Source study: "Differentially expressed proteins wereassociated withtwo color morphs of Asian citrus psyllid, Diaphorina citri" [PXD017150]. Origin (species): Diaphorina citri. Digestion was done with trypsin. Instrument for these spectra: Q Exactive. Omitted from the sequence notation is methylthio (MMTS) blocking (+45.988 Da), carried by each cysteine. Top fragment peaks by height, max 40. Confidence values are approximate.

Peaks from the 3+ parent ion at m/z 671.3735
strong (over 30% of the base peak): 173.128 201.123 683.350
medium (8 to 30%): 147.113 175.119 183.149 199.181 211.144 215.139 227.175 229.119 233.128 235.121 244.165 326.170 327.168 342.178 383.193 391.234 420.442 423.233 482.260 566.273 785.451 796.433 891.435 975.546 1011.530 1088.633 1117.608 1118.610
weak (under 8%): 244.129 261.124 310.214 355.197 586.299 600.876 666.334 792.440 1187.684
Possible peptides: {"LIPHYPAPLDVLPYFTR": "firm"}
Modified residues: none
Molecular formula: C99H146N22O23
Mass error: +2.8 ppm
Intensity explained: 34%
Bond coverage: 8 of 16
Residues whose order the peaks leave open: P3-A7, P8-D10, F15-T16
Peak labels:
ion	m/z
y1	175.12
a2	199.18
b2	227.18
int. VLP	310.21
int. PLD	326.17
y5^2	342.18
y3	423.23
int. PHYPA	566.27
y4	586.30
y5	683.35
b7	792.44
y6	796.43
b10	1117.61
b10 iso1	1118.61